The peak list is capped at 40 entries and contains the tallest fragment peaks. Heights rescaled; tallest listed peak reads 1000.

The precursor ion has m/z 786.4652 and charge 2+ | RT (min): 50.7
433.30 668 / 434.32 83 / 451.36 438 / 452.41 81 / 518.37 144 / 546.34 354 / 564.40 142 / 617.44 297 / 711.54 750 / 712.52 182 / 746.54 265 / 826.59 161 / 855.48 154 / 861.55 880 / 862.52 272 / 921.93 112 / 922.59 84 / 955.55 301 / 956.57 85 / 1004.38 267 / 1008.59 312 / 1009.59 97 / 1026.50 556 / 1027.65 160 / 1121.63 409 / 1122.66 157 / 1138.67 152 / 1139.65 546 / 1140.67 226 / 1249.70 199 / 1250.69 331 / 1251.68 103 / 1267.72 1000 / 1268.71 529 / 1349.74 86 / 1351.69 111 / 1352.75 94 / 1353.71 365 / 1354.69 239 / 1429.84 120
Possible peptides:
* (itraq8)-QLAEDFLK(itraq8): firm
Molecular formula: C58[13C]14H118N16[15N]2O20
Theoretical neutral mass: 1570.9180 Da
Share of listed intensity explained: 63%
Protein: Probable ATP-dependent RNA helicase DDX5 (Ddx5, A0A8I6G4Y3)
Residues: 290-297
Observed mass: 1570.916 Da
Residues whose order the peaks leave open: none
Assigned peaks:
433.30 668 <b1> / 434.32 83 <?> / 451.36 438 <y1> / 452.41 81 <y1 13C> / 518.37 144 <a2> / 546.34 354 <b2> / 564.40 142 <y2> / 617.44 297 <b3> / 711.54 750 <y3> / 712.52 182 <y3 13C> / 746.54 265 <b4> / 826.59 161 <y4> / 855.48 154 <?> / 861.55 880 <b5> / 862.52 272 <b5 13C> / 921.93 112 <?> / 922.59 84 <?> / 955.55 301 <y5> / 956.57 85 <y5 13C> / 1004.38 267 <?> / 1008.59 312 <b6> / 1009.59 97 <?> / 1026.50 556 <y6> / 1027.65 160 <y6 13C> / 1121.63 409 <b7> / 1122.66 157 <?> / 1138.67 152 <?> / 1139.65 546 <y7> / 1140.67 226 <y7 13C> / 1249.70 199 <?> / 1250.69 331 <?> / 1251.68 103 <?> / 1267.72 1000 <?> / 1268.71 529 <?> / 1349.74 86 <?> / 1351.69 111 <?> / 1352.75 94 <?> / 1353.71 365 <?> / 1354.69 239 <?> / 1429.84 120 <?>

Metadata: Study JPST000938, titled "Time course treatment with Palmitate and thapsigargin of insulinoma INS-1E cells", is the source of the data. The material is from Rattus rattus. Conditions of this sample: material: INS-1E insulinoma cells; strain: INS-1E. The protease used was trypsin. The peptide ions were fragmented by CID; the mass spectrometer was LTQ Orbitrap Velos. Fragment tolerance: 0.5 m/z.